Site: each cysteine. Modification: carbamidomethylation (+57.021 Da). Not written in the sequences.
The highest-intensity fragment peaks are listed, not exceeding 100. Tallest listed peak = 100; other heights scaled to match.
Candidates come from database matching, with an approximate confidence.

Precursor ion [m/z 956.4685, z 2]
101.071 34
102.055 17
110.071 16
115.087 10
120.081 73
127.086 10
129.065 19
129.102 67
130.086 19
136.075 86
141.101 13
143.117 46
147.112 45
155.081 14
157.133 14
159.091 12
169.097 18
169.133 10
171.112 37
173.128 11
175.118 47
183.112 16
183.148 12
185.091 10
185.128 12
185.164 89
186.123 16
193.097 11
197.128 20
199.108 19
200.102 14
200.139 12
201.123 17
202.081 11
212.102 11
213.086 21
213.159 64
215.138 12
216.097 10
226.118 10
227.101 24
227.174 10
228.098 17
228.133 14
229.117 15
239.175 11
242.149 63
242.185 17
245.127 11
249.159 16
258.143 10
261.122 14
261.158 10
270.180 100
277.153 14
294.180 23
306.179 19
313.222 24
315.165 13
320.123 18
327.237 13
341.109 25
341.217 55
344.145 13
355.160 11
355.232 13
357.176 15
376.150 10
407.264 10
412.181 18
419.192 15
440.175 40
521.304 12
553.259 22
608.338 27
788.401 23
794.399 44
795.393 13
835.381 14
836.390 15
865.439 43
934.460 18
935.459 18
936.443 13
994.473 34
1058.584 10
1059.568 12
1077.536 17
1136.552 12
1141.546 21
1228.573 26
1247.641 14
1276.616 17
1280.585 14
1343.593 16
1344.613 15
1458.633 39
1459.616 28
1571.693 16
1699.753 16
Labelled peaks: y1 at 147.112; y2 at 294.180; y3 at 407.264; y4 at 521.304; y5 at 608.338; y7 at 794.399; y8 at 865.439; y9 at 994.473; y10 at 1141.546; y11 at 1228.573; y12 at 1343.593; y13 at 1458.633; y16 at 1699.753; b2 at 213.159; b3 at 270.180; b4 at 341.217; y1-H2O at 129.102; y1-NH3 at 130.086; y2-NH3 at 277.153; a2 at 185.164; a3 at 242.185; a4 at 313.222; internal LGA at 242.149; internal SNL at 315.165; internal LDD at 344.145; internal LGAL at 355.232; internal GALD at 357.176; imm(E) at 102.055; imm(F) at 120.081
Peptide call: VLGALDDSFEAGESNLFK - 0.99
Calculated monoisotopic mass: 1910.9262 Da | Mass error: -1.9 ppm | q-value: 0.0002 | Neutral mass: 1910.922 Da | Order not fixed by the main ion series: V1-L2, G12-E13

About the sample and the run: Enzymatic digestion was performed using trypsin. The fragmentation method was HCD, and the measurements were made on Q Exactive HF.